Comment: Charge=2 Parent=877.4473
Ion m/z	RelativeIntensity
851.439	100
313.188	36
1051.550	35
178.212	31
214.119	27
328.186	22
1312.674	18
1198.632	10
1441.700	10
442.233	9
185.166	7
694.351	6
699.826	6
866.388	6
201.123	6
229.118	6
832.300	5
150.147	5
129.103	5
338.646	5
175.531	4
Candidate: [+43.0058]-GLVENFSIPAELHER
Match probability: 0.40
Measured neutral mass: 1752.880 Da
What each peak is: 851.439: y_7, 1051.550: y_9, 1198.632: y_10, 1312.674: y_11, 1441.700: y_12, 214.119: b_2, 313.188: b_3, 442.233: b_4, 201.123: internal-SI, 229.118: internal-VE

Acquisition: Species listed for the study: Spodoptera frugiperda and Trichoplusia ni. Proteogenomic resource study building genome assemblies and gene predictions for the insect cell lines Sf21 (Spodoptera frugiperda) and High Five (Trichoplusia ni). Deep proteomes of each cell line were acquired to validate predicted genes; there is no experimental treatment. Experimental condition: strain: High Five; material: cells; extract: tryptic peptides, high pH reversed-phase prefractionated; method: MaxQuant Andromeda peak list, HCD FTMS. Proteolytic enzyme: trypsin. The software merged each recognised isotope cluster into one peak at charge 1.